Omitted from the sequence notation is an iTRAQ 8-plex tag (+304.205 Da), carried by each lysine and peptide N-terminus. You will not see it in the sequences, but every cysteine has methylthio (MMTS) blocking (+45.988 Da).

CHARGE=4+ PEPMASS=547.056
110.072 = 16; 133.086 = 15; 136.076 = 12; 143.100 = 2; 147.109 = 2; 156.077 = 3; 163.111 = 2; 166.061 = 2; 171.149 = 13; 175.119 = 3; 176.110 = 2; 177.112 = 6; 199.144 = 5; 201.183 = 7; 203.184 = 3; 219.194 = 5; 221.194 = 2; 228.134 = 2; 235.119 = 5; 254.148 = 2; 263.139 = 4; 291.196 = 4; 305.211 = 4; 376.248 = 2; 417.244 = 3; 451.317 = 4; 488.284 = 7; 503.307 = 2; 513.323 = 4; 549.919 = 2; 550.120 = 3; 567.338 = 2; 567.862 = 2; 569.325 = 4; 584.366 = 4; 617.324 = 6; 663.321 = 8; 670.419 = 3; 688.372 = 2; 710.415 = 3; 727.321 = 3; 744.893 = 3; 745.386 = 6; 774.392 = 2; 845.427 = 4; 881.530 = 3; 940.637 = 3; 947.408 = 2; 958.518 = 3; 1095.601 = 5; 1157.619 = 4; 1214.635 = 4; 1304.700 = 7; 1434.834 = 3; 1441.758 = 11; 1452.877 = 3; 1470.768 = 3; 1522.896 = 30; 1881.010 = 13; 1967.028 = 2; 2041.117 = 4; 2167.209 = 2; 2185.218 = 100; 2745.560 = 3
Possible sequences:
1) AGDDAPRAVFPSIVGRPR, 90%
Modified residues: only the fixed ones | Monoisotopic mass: 2184.2070 Da | Share of listed intensity explained: 43% | Neutral mass: 2184.195 Da
Marked peaks:
175.119	y(1)
305.211	whole tag
376.248	b(1)
567.338	y(5)-NH3
584.366	y(5)
663.321	b(4)
744.893	b(12)²⁺
881.530	y(8)
1157.619	b(9)
1304.700	b(10)
1434.834	y(13)-NH3
1470.768	b(12)-H2O
1522.896	y(14)
2185.218	precursor

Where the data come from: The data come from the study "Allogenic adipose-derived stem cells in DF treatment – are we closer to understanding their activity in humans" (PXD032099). The specimen is from Homo sapiens. Sample details: material: wound scraping; clinical group: neuropathic diabetic foot ulcer. Protease: trypsin. MS instrument: Q Exactive. Fragment m/z values are singly charged equivalents where a charge could be assigned, and as recorded otherwise.